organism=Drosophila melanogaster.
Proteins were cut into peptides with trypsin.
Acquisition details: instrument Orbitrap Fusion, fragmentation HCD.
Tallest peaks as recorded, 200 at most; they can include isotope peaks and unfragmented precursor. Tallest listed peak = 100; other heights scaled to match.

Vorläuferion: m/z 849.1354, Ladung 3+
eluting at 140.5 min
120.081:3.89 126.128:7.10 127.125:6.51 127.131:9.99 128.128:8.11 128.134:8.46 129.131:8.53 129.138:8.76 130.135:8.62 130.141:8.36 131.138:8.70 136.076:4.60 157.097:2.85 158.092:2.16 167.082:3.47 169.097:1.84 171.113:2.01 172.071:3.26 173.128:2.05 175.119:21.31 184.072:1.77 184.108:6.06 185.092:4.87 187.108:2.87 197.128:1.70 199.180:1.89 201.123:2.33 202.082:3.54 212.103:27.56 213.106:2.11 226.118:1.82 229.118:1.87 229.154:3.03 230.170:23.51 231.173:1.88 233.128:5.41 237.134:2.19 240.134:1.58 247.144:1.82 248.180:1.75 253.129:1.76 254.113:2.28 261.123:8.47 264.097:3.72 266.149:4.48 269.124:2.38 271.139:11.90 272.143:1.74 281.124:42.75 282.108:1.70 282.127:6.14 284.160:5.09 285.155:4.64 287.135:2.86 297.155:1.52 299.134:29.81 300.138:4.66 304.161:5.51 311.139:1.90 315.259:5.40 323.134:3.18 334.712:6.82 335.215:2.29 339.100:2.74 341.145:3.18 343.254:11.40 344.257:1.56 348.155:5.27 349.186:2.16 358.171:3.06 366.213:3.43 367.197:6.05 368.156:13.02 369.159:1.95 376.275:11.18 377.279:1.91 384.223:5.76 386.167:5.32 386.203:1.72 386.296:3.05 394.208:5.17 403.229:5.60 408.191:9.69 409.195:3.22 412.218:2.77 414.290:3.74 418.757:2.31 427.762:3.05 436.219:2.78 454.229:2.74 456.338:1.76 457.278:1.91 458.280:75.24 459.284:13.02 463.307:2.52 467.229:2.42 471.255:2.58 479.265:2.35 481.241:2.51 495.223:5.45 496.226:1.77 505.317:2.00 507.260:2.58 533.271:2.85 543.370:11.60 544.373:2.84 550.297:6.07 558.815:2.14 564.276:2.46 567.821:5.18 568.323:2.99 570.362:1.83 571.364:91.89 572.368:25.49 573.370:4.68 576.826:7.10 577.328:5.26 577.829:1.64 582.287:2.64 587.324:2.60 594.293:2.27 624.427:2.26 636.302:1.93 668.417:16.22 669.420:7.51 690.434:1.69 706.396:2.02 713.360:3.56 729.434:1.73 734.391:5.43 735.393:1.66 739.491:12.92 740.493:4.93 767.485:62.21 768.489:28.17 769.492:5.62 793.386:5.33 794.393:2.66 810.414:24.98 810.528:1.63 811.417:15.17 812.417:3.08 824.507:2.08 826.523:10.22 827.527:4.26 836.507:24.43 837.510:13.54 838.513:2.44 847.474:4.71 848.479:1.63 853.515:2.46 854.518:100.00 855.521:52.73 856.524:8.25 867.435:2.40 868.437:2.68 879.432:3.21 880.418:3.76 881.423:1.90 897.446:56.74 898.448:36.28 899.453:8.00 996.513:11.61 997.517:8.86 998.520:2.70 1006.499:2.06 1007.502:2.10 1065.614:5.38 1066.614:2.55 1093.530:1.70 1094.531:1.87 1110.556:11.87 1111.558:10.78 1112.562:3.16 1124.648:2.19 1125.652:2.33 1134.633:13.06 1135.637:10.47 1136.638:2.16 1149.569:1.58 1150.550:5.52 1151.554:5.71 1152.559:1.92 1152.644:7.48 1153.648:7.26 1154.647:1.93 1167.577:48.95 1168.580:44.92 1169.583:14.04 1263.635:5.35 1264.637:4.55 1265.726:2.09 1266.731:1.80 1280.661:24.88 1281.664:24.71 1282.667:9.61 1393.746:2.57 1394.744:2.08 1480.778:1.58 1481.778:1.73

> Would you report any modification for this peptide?
Yes, as follows: a TMT 6/10/11-plex tag on the N-terminus.

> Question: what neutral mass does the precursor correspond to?
Mass (neutral) 2544.384 Da, computed as (m/z − 1.00728) × 3.

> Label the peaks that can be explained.
175.119 [y1] | 304.161 [y2] | 403.229 [y3] | 550.297 [y4] | 713.360 [y5] | 810.414 [y6] | 897.446 [y7] | 996.513 [y8] | 1110.556 [y9] | 1167.577 [y10] | 1280.661 [y11] | 1393.746 [y12] | 1480.778 [y13] | 343.254 [b1] | 458.280 [b2] | 571.364 [b3] | 668.417 [b4] | 767.485 [b5] | 854.518 [b6] | 1065.614 [b8] | 1152.644 [b9] | 1265.726 [b10] | 158.092 [y1-17] | 287.135 [y2-17] | 386.203 [y3-17] | 533.271 [y4-17] | 793.386 [y6-17] | 879.432 [y7-18] | 880.418 [y7-17] | 1093.530 [y9-17] | 1149.569 [y10-18] | 1150.550 [y10-17] | 1263.635 [y11-17] | 836.507 [b6-18] | 1134.633 [b9-18] | 315.259 [a1] | 543.370 [a3] | 739.491 [a5] | 826.523 [a6] | 1124.648 [a9] | 157.097 [internal-SP-28] | 167.082 [internal-SP-18] | 169.097 [internal-VS-18] | 171.113 [internal-LG] | 172.071 [internal-GN] | 173.128 [internal-SI-28] | 184.072 [internal-NS-18] | 184.108 [internal-PN-28] | 185.092 [internal-SP] | 187.108 [internal-VS] | 197.128 [internal-PV] | 201.123 [internal-SI] | 202.082 [internal-NS] | 212.103 [internal-PN] | 229.118 [internal-DI] | 233.128 [internal-PY-28] | 247.144 [internal-FV] | 261.123 [internal-PY] | 266.149 [internal-PVS-18] | 271.139 [internal-GNV] | 281.124 [internal-SPN-18] | 284.160 [internal-PVS] | 285.155 [internal-LGN] | 299.134 [internal-SPN] | 311.139 [internal-YF] | 348.155 [internal-SPY] | 358.171 [internal-GNVS] | 384.223 [internal-LGNV] | 386.167 [internal-SPNS] | 408.191 [internal-PYF] | 412.218 [internal-PNSI] | 495.223 [internal-SPYF] | 507.260 [internal-PYFV] | 582.287 [internal-PVSPNS] | 636.302 [internal-PYFVE] | 120.081 [immonium F] | 136.076 [immonium Y] | 230.170 [tag ion] | 126.128 [reporter ion] | 127.125 [reporter ion] | 127.131 [reporter ion] | 128.128 [reporter ion] | 128.134 [reporter ion] | 129.131 [reporter ion] | 129.138 [reporter ion] | 130.135 [reporter ion] | 130.141 [reporter ion] | 131.138 [reporter ion] | 213.106 [internal-PN iso1] | 231.173 [tag ion iso1] | 272.143 [internal-GNV iso1] | 282.127 [internal-SPN-18 iso1] | 300.138 [internal-SPN iso1] | 344.257 [b1 iso1] | 409.195 [internal-PYF iso1] | 459.284 [b2 iso1] | 496.226 [internal-SPYF iso1] | 544.373 [a3 iso1] | 572.368 [b3 iso1] | 573.370 [b3 iso2] | 669.420 [b4 iso1] | 740.493 [a5 iso1] | 768.489 [b5 iso1] | 769.492 [b5 iso2] | 794.393 [y6-17 iso1] | 811.417 [y6 iso1] | 812.417 [y6 iso2] | 827.527 [a6 iso1] | 837.510 [b6-18 iso1] | 838.513 [b6-18 iso2] | 855.521 [b6 iso1] | 856.524 [b6 iso2] | 881.423 [y7-17 iso1] | 898.448 [y7 iso1] | 899.453 [y7 iso2] | 997.517 [y8 iso1] | 998.520 [y8 iso2] | 1066.614 [b8 iso1] | 1094.531 [y9-17 iso1] | 1111.558 [y9 iso1] | 1112.562 [y9 iso2] | 1125.652 [a9 iso1] | 1135.637 [b9-18 iso1] | 1136.638 [b9-18 iso2] | 1151.554 [y10-17 iso1] | 1152.559 [y10-17 iso2] | 1153.648 [b9 iso1] | 1154.647 [b9 iso2] | 1168.580 [y10 iso1] | 1169.583 [y10 iso2] | 1264.637 [y11-17 iso1] | 1266.731 [b10 iso1] | 1281.664 [y11 iso1] | 1282.667 [y11 iso2] | 1394.744 [y12 iso1] | 1481.778 [y13 iso1]

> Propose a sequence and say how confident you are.
(tmt)-LDIPVSPNSILGNVSPYFVER (confidence 99%)

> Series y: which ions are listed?
y1, y2, y3, y4, y5, y6, y7, y8, y9, y10, y11, y12 and y13.

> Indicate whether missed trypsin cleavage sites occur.
Zero.

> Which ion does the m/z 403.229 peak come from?
m/z 403.229 is due to y3, that is, the last 3 residues (VER), charge 1+.